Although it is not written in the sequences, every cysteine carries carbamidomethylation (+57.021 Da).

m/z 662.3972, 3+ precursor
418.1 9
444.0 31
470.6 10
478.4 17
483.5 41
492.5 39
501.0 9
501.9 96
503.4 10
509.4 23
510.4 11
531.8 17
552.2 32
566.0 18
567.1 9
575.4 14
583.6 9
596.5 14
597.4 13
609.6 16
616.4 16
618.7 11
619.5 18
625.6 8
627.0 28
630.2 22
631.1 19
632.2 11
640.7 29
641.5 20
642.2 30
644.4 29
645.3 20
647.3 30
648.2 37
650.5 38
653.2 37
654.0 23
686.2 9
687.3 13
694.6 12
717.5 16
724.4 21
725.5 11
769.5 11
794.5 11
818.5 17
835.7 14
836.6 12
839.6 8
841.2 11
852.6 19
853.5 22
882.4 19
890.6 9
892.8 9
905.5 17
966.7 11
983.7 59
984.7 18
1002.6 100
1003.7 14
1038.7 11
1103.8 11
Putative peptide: LAK[Carbamyl]RVSALTPSTTLAITAK - weak, 60%; else [Carbamyl]-LAKRVSALTPSTTLAITAK - very weak, 25%
Localization is not certain.
Measured neutral mass: 1984.170 Da
Peak annotations (top candidate): y10 1002.6, y10^2+ 501.9, b9 983.7, b9-H2O^2+ 483.5, b9^2+ 492.5, y11^2+ 552.2, y13^2+ 644.4, b8 882.4, b9 M+1 984.7, y8 818.5, y9 905.5, y7 717.5, y6 616.4, y10 M+1 1003.7, b7 769.5, y11 1103.8, y5 503.4

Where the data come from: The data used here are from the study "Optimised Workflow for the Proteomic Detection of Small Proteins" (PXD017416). Species: Bacillus subtilis subsp. subtilis str. 168. Sample conditions: strain: 168 trp+; material: cells; extract: Lys-C digest; method: LTQ Orbitrap Elite, CID. Fragmented by CID. Expect fragment mass errors of up to 0.5 m/z.